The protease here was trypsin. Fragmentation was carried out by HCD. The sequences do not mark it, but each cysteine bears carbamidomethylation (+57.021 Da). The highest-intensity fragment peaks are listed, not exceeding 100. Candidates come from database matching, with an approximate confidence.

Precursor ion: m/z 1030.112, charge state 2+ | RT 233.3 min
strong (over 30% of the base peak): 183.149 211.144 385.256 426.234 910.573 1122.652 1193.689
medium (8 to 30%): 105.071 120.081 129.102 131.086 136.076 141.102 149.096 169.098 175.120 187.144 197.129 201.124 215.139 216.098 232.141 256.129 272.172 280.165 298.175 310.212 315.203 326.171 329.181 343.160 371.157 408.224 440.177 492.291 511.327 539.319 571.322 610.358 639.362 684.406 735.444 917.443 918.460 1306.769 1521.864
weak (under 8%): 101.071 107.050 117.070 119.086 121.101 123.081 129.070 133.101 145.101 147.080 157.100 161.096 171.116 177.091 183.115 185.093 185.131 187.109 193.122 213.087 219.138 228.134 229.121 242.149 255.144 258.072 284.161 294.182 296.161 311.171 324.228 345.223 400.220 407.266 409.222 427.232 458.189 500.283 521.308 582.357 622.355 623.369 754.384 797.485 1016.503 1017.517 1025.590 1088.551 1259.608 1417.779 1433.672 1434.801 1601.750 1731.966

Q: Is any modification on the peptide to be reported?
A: No, none.

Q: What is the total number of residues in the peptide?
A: The peptide is 19 residues long.

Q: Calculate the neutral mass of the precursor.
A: 2058.209 Da, where the mass equals 2 times (m/z − 1.00728).

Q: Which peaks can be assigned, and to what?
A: 175.120 -> y_1; 272.172 -> y_2; 385.256 -> y_3; 500.283 -> y_4; 571.322 -> y_5; 684.406 -> y_6; 797.485 -> y_7; 910.573 -> y_8; 1025.590 -> y_9; 1122.652 -> y_10; 1193.689 -> y_11; 1306.769 -> y_12; 1521.864 -> y_14; 215.139 -> b_2; 255.144 -> y_2-NH3; 197.129 -> b_2-H2O; 310.212 -> b_3-H2O; 407.266 -> b_4-H2O; 735.444 -> b_7-H2O; 187.144 -> a_2; 280.165 -> PIS-H2O internal; 298.175 -> PIS internal; 311.171 -> ISQ-H2O internal; 324.228 -> IPI internal; 326.171 -> PDL internal; 329.181 -> ISQ internal; 400.220 -> SQIA internal; 426.234 -> PISQ internal; 539.319 -> PISQI internal; 610.358 -> PISQIA internal; 101.071 -> imm Q

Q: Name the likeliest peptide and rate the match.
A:
1. LTIPISQIAPDLILADLPR (prob. 99%)

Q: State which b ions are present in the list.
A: b2.

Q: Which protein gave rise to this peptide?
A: Leucine-rich repeat serine/threonine-protein kinase 2 (LRRK2, Q5S007), residues 1848 to 1866.